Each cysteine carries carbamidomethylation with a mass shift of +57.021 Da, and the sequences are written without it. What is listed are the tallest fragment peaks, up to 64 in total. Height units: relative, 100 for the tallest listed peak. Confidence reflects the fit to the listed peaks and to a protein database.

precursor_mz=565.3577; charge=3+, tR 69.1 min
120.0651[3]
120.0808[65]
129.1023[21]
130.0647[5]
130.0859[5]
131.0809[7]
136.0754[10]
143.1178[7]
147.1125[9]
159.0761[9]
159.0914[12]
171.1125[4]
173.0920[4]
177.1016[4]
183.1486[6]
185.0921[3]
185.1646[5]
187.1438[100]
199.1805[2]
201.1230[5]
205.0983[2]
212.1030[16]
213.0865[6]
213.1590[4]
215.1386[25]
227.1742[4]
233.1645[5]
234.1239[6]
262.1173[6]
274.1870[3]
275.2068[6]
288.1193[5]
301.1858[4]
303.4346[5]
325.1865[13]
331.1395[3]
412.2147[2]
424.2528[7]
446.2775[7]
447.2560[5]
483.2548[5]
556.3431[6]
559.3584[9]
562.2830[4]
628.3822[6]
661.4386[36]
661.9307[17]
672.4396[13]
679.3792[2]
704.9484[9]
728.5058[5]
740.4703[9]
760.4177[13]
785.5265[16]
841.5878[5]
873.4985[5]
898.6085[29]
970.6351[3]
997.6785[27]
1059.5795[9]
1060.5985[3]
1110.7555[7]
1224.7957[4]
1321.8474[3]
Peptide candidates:
- TLASPNIVIILIGNKK [confident]
Share of listed intensity explained: 63% | Bond coverage: 13 of 15 | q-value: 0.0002 | Protein: small monomeric GTPase (rab4b, A0A2B4RLL7) | Position in protein: 108-123 | Species: Stylophora pistillata | Order not shown by the fragments: T1-L2, G13-N14
Fragment ions:
  129.1023 y1-H2O
  130.0859 y1-NH3
  131.0809 internal AS-CO
  143.1178 internal IG-CO
  147.1125 y1
  159.0761 internal AS
  171.1125 internal IG
  185.0921 internal SP
  185.1646 internal IV-CO
  187.1438 a2
  199.1805 internal II-CO
  212.1030 internal PN
  213.1590 internal IV
  215.1386 b2
  227.1742 internal II
  275.2068 y2
  325.1865 internal PNI
  424.2528 internal PNIV
  446.2775 y4
  559.3584 y5
  661.4386 y12++
  672.4396 y6
  679.3792 b7-H2O
  704.9484 y13++
  740.4703 y14++
  785.5265 y7
  898.6085 y8
  997.6785 y9
  1110.7555 y10
  1224.7957 y11
  1321.8474 y12

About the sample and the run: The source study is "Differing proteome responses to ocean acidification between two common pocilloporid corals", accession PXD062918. The sample was prepared from Stylophora pistillata. Conditions of this sample: material: whole body tissue; treatment: seawater pCO2 ~940 ppm; time: 62 days; medium: seawater at 28 C; method: Q Exactive HF, label-free. Digestion: trypsin. Note that fragmentation was by HCD.